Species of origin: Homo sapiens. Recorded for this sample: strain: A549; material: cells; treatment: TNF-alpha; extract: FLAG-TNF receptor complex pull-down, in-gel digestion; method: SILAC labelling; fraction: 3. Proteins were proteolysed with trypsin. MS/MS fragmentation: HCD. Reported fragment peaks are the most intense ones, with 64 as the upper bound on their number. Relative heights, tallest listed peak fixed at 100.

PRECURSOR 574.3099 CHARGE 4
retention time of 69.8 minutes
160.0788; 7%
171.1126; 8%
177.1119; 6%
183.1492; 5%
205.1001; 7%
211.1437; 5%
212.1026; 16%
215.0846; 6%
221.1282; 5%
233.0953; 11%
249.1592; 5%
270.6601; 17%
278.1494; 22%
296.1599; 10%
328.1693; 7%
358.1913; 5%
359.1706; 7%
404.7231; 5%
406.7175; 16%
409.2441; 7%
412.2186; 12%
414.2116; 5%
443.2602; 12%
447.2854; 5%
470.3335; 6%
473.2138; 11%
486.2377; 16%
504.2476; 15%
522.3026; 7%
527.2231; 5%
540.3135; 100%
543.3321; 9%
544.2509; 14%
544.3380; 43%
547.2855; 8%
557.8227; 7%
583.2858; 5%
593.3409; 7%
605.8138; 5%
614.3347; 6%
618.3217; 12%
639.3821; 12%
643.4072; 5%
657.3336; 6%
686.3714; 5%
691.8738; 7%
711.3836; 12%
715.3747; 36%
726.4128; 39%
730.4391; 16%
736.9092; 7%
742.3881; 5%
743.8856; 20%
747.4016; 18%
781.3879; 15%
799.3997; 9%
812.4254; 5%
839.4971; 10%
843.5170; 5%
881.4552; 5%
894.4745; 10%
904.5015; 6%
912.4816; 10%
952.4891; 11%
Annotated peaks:
mz,ion
171.1126,internal-LG
183.1492,internal-LP-CO
205.1001,a2
211.1437,internal-LP
212.1026,internal-PN
215.0846,b2-H2O
233.0953,b2
270.6601,y6++
278.1494,internal-TPP-H2O
296.1599,internal-TPP
328.1693,b3-H2O
359.1706,internal-PNF
409.2441,internal-PPTL
443.2602,y5
473.2138,internal-PNFN
486.2377,b5-H2O
504.2476,b5
540.3135,y6
544.2509,internal-PNFNA
583.2858,b6-H2O
639.3821,y7
657.3336,internal-PNFNAL
691.8738,y14++
726.4128,y8
781.3879,b8-H2O
799.3997,b8
839.4971,y9
894.4745,b9-H2O
912.4816,b9
Proposed peptide: MTLGTPPTLPNFNALSVPPAGAK - high, 90%
Chemical formula: C104H168N26O30S
Calculated monoisotopic mass: 2293.2140 Da
Explained intensity: 55%
Protein's organism: Homo sapiens
Measured neutral mass: 2293.210 Da
Residues the ladder does not order: M1-T2, L3-T5, P6-T8, P10-A14, P19-K23